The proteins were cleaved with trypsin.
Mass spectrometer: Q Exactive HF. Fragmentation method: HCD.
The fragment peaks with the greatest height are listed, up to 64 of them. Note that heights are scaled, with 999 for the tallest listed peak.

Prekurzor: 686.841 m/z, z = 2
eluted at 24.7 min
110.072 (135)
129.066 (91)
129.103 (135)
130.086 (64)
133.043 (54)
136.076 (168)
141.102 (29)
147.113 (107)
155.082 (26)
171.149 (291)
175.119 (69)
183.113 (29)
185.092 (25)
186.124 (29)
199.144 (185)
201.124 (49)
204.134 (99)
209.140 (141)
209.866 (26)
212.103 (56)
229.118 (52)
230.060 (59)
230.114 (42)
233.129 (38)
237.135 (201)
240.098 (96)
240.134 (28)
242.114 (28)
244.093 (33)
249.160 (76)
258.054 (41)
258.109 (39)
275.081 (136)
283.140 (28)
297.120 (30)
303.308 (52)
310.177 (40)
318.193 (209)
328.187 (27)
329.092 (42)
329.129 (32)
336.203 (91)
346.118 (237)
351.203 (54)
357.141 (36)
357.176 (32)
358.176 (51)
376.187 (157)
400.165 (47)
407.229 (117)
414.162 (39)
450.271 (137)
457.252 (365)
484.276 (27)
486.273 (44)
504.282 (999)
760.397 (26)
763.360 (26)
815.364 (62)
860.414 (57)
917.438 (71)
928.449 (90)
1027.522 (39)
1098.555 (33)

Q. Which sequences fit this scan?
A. VVEQGPSGDPPYK, high, 99%

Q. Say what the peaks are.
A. [(147.11, "y1"), (310.18, "y2"), (407.23, "y3"), (504.28, "y4"), (763.36, "y7"), (860.41, "y8"), (917.44, "y9"), (199.14, "b2"), (328.19, "b3"), (129.10, "y1-H2O"), (130.09, "y1-NH3"), (486.27, "y4-H2O"), (171.15, "a2"), (242.11, "int GPS"), (283.14, "int QGP"), (357.14, "int PSGD"), (357.18, "int VEQ"), (358.18, "int PPY"), (136.08, "immonium Y")]

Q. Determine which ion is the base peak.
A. m/z 504.282: y4, the last 4 residues (PPYK), charge 1+.